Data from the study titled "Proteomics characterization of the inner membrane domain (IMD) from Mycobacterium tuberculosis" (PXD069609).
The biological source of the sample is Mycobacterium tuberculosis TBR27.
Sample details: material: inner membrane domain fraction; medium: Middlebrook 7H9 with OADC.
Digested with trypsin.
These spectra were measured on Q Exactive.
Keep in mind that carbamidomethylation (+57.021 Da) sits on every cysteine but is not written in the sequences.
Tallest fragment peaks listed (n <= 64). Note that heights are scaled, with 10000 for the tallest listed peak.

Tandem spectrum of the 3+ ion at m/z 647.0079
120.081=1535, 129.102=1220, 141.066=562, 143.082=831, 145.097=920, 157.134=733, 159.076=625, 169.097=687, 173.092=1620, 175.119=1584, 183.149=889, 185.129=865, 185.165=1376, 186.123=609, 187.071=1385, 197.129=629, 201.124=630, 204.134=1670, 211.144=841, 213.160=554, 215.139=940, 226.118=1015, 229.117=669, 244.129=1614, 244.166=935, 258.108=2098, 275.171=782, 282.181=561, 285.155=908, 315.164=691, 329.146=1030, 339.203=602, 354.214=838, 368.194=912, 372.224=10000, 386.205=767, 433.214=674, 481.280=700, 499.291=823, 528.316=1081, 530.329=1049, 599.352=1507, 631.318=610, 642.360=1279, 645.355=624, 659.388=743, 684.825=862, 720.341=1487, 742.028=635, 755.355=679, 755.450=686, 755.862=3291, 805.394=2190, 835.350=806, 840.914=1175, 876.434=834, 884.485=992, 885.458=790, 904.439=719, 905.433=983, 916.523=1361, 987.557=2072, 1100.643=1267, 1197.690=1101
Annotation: 129.102 (y1-H2O), 145.097 (a2), 173.092 (b2), 186.123 (y2-H2O), 204.134 (y2), 226.118 (b3-H2O), 244.129 (b3), 258.108 (EGA internal), 275.171 (y3), 285.155 (LNG internal), 315.164 (b4), 354.214 (y4-H2O), 368.194 (b5-H2O), 372.224 (y4), 386.205 (b5), 481.280 (b6-H2O), 499.291 (b6), 528.316 (y6), 642.360 (y7), 755.450 (y8), 884.485 (y9)
Suggested sequence: TAAAALAEEGAVELNGVPAGK
How sure: 0.99
Alternative assignments: -
Formula: C83H139N23O30; Monoisotopic mass: 1938.0058 Da; Intensity explained: 42%; Bonds covered: 12 of 20; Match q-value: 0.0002; Protein: Uncharacterized RNA pseudouridine synthase Rv1540 (Rv1540, P9WHQ3); Residues: 30-50; Taxon: Mycobacterium tuberculosis; Measured neutral mass: 1938.002 Da